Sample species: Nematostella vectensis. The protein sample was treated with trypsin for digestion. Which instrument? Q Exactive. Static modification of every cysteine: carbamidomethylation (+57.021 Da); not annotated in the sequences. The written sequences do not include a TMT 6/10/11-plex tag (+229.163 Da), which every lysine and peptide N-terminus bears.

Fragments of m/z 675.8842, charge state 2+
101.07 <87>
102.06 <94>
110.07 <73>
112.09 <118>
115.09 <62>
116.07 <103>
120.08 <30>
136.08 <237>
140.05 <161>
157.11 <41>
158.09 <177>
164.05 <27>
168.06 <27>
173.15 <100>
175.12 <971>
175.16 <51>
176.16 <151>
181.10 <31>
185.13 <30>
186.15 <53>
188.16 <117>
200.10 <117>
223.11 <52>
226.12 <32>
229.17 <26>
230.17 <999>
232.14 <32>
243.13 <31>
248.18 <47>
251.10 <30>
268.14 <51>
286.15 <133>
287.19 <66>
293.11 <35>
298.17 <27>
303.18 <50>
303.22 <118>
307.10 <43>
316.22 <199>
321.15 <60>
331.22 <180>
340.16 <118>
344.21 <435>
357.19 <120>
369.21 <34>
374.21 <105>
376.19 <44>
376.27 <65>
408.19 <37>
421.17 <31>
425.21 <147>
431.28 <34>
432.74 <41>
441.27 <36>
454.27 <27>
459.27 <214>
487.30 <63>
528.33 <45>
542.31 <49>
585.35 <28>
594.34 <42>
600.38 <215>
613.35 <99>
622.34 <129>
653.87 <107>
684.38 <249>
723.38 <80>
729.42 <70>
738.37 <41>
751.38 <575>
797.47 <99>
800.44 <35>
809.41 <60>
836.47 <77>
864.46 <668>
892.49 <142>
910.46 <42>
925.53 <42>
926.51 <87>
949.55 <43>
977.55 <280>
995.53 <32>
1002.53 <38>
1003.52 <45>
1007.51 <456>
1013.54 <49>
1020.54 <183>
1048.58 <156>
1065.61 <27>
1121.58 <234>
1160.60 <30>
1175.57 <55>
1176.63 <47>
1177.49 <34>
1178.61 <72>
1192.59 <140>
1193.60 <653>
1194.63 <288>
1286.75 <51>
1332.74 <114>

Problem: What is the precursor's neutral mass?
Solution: Using (m/z − 1.00728) × 2, the mass is 1349.754 Da.

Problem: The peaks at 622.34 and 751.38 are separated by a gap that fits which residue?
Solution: With a residue mass of 129.04, glutamate (E) matches the gap of 129.04.

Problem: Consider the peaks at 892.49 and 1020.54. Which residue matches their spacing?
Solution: Gap 128.05: glutamine (Q), residue mass 128.06.

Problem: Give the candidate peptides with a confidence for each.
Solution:
  TQYELIAQR [99%]

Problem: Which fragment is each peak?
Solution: 101.07 [immonium Q] | 102.06 [immonium E] | 112.09 [immonium R-NH3] | 136.08 [immonium Y] | 157.11 [y1-H2O] | 158.09 [y1-NH3] | 175.12 [y1] | 230.17 [whole tag] | 286.15 [y2-NH3] | 303.18 [y2] | 303.22 [a1] | 331.22 [b1] | 357.19 [y3-NH3] | 374.21 [y3] | 421.17 [internal QYE] | 431.28 [a2] | 441.27 [b2-H2O] | 459.27 [b2] | 487.30 [y4] | 594.34 [a3] | 600.38 [y5] | 622.34 [b3] | 723.38 [a4] | 729.42 [y6] | 751.38 [b4] | 836.47 [a5] | 864.46 [b5] | 892.49 [y7] | 949.55 [a6] | 977.55 [b6] | 1002.53 [y8-H2O] | 1003.52 [y8-NH3] | 1020.54 [y8] | 1048.58 [b7]

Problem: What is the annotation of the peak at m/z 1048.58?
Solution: The signal at m/z 1048.58 is annotated b7: the first 7 residues (TQYELIA), charge 1+.

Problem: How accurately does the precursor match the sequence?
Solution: We calculate m/z 675.8826, so the error is +2.4 ppm.

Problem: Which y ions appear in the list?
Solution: y1, y2, y3, y4, y5, y6, y7 and y8.